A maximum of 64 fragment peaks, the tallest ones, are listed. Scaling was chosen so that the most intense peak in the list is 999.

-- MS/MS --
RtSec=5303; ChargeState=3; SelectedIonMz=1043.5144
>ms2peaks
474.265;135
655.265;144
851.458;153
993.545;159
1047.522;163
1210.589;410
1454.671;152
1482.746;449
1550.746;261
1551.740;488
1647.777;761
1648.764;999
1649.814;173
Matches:
#1 KQWGALYEAYVATPPSEDEAATYIALDR - good, 90%
PTMs: none
Calculated monoisotopic mass: 3127.5138 Da
Precursor mass error: +2.4 ppm
Cleavages seen: 5 of 27
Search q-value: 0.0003
Precursor neutral mass: 3127.521 Da
Order not shown by the fragments: K1-A9, V11-T13, P14-A21, T22-I24, A25-R28
Peak assignments:
y4+	474.27
y7+	851.46
b9+	1047.52
b10+	1210.59
y15+	1647.78

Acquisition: Origin (species): Microbacterium sp. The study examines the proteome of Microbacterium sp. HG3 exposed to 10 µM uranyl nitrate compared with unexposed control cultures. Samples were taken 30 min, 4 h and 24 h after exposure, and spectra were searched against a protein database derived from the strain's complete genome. Proteins were subjected to digestion with trypsin. Acquisition was done on Q Exactive HF.